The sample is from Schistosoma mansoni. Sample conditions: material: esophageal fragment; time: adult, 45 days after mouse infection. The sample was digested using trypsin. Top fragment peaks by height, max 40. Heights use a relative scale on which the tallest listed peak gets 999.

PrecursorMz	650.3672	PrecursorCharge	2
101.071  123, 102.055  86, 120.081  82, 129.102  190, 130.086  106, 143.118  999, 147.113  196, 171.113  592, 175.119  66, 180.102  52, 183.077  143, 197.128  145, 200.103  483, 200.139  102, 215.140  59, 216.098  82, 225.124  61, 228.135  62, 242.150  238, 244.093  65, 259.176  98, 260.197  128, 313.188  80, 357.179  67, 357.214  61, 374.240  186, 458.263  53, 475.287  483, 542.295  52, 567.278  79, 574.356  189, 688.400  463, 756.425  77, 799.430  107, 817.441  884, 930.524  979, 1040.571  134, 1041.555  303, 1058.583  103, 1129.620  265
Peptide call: GIAQLENVTNLK
Conf.: 99%
Modified residues: none
Formula: C56H98N16O19
Calculated monoisotopic mass: 1298.7194 Da
Precursor mass error: +0.3 ppm
Intensity explained: 90%
Bonds covered: 10 of 11
Organism: Schistosoma mansoni
Observed mass: 1298.720 Da
Order taken from the database: G1-I2
Interpreted peaks:
- immonium Q, 101.071
- immonium E, 102.055
- y(1)-H2O+, 129.102
- y(1)-NH3+, 130.086
- a(2)+, 143.118
- y(1)+, 147.113
- b(2)+, 171.113
- internal AQ, 200.103
- internal NL-CO, 200.139
- internal TN, 216.098
- internal NL, 228.135
- b(3)+, 242.150
- internal EN, 244.093
- y(2)+, 260.197
- internal IAQ, 313.188
- internal LEN, 357.179
- y(3)-NH3+, 357.214
- y(3)+, 374.240
- y(4)-NH3+, 458.263
- y(4)+, 475.287
- y(5)+, 574.356
- y(6)+, 688.400
- y(7)-H2O+, 799.430
- y(7)+, 817.441
- y(8)+, 930.524
- y(9)-H2O+, 1040.571
- y(9)-NH3+, 1041.555
- y(9)+, 1058.583
- y(10)+, 1129.620